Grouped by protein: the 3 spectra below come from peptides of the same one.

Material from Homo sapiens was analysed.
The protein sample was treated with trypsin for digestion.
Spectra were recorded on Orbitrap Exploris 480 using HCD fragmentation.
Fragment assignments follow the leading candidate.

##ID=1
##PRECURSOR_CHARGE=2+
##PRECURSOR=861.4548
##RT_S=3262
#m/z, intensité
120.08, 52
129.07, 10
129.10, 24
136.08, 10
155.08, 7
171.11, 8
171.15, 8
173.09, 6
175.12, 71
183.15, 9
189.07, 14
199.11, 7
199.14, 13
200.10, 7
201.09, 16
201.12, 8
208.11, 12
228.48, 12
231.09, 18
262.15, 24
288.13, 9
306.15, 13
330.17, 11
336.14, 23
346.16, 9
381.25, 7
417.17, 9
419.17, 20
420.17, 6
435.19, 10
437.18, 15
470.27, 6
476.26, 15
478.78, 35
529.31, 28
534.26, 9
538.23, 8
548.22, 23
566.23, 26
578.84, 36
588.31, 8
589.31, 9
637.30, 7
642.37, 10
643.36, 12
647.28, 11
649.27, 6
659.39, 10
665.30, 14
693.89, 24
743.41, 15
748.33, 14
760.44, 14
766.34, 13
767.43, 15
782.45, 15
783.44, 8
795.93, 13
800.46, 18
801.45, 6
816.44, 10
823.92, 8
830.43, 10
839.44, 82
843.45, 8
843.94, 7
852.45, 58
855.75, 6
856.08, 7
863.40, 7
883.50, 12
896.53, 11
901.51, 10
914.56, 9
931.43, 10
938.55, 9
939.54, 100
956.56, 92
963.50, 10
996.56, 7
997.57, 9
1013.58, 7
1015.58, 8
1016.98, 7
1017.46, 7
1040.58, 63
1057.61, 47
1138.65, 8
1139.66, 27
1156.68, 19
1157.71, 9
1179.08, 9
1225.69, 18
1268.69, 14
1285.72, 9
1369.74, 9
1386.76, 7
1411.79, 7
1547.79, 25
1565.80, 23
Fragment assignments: 939.54 y9-NH3, 956.56 y9, 175.12 y1, 1040.58 y10-NH3, 852.45 precursor-H2O^2, 120.08 imm. F, 1057.61 y10, 578.84 y11^2, 478.78 y9^2, 529.31 y10^2, 1139.66 y11-NH3, 566.23 b5, 1547.79 b15, 693.89 y13^2, 336.14 b3, 548.22 b5-H2O, 419.17 b4-H2O, 1156.68 y11, 437.18 b4, 743.41 y7-NH3, 1268.69 y12-NH3, 665.30 b6, 760.44 y7, 189.07 b2, 748.33 b7-H2O, 306.15 GFT internal, 766.34 b7, 795.93 y15^2, 643.36 y12^2, 330.17 TEV internal, 647.28 b6-H2O, 435.19 GFTE internal, 642.37 y6-NH3, 129.07 GA internal, 659.39 y6, 288.13 GFT-H2O internal, 1369.74 y13-NH3, 1285.72 y12, 938.55 y9-H2O, 201.12 VT internal, 538.23 a5, 171.11 TP-CO internal, 1386.76 y13, 637.30 a6, 199.11 TP internal, 470.27 y9-NH3^2
Possible sequences: {"MGFTEVTPVTGASLRR": 0.99}

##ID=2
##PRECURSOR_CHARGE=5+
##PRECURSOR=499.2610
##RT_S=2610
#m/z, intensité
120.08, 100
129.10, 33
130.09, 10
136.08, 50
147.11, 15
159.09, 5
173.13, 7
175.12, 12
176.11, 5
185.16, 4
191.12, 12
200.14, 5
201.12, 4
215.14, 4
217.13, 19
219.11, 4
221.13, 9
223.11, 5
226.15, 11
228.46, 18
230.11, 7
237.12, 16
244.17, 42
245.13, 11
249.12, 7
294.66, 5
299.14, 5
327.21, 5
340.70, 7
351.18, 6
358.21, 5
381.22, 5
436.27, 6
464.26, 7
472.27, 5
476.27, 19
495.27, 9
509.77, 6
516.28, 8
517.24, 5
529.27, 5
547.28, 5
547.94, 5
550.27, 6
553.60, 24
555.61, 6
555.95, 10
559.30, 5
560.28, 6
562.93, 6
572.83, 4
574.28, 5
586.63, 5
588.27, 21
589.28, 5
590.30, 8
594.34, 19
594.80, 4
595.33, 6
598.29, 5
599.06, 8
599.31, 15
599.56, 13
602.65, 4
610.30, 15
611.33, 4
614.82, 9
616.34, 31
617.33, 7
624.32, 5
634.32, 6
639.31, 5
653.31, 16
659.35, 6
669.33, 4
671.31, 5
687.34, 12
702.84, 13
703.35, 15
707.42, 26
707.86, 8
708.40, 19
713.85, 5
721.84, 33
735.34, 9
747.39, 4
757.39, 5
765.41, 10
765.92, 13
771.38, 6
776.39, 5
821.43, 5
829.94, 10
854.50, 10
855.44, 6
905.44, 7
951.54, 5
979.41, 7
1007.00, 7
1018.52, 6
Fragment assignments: 120.08 imm. F, 244.17 y2, 129.10 y1-H2O, 707.42 y6, 594.34 y5, 476.27 y8^2, 147.11 y1, 703.35 b13^2 M+1, 702.84 b13^2, 191.12 y3^2, 687.34 b7, 226.15 y2-H2O, 854.50 y7, 765.41 y13^2, 130.09 y1-NH3, 829.94 y14^2, 495.27 y4, 173.13 a2, 464.26 IVNH internal, 659.35 a7, 771.38 b14^2, 351.18 VNH internal, 529.27 b5, 821.43 y14-NH3^2, 358.21 PFI internal, 472.27 y12^3, 951.54 y8, 381.22 y3, 598.29 b6-H2O, 327.21 GLR internal, 201.12 b2, 602.65 y15^3, 669.33 b7-H2O
Possible sequences: {"VTRDGSAFEDGLRHPFIVNHPK": 0.99}

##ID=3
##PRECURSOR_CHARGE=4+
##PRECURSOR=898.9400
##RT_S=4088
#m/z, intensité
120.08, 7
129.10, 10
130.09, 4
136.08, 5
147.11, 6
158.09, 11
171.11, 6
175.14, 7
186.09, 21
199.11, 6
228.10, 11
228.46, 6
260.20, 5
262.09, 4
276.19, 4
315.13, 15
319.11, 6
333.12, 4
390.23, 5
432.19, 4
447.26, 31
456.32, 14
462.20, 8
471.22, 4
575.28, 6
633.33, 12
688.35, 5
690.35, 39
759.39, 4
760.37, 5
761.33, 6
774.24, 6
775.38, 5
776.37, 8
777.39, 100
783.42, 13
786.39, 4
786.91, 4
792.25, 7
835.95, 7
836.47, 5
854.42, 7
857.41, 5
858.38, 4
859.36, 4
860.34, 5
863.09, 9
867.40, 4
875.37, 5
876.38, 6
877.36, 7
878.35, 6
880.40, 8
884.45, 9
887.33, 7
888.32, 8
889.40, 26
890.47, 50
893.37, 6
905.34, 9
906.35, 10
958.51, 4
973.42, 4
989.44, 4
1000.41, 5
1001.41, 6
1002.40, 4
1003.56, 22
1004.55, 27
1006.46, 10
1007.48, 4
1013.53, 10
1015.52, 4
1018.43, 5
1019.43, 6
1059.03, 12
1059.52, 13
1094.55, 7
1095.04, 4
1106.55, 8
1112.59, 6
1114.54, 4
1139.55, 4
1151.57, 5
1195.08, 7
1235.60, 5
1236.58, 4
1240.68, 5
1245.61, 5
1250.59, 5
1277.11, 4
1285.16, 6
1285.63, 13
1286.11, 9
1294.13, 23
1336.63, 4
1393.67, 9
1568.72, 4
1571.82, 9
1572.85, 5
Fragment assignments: 1294.13 y24^2, 186.09 b2, 315.13 b3, 456.32 y4, 1285.63 y24-NH3^2, 1059.03 y19^2, 158.09 a2, 129.10 y1-H2O, 1006.46 b9, 1013.53 y9, 1571.82 y14, 863.09 y24^3, 462.20 b4, 1195.08 y22^2, 120.08 imm. F, 835.95 y15^2, 1094.55 y20^2, 147.11 y1, 575.28 b5, 1112.59 y10, 761.33 b7-H2O, 319.11 TCN internal, 893.37 b8, 1151.57 y21^2, 260.20 y2, 1245.61 y23^2, 875.37 b8-H2O, 1240.68 y11, 432.19 LTCN internal, 471.22 PTSNA internal, 958.51 y17^2, 1015.52 y18^2, 989.44 b9-NH3, 130.09 y1-NH3
Possible sequences: {"NAEFLTCNIPTSNASNNMVTTEKVENGQEPVIK": 0.99}

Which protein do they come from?
Double-stranded RNA-specific adenosine deaminase (ADAR, P55265).

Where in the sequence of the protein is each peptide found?
NAEFLTCNIPTSNASNNMVTTEKVENGQEPVIK (386-418), MGFTEVTPVTGASLRR (802-817), VTRDGSAFEDGLRHPFIVNHPK (1084-1105).

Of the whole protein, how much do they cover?
Sequence coverage: 71/1226 residues, 6%.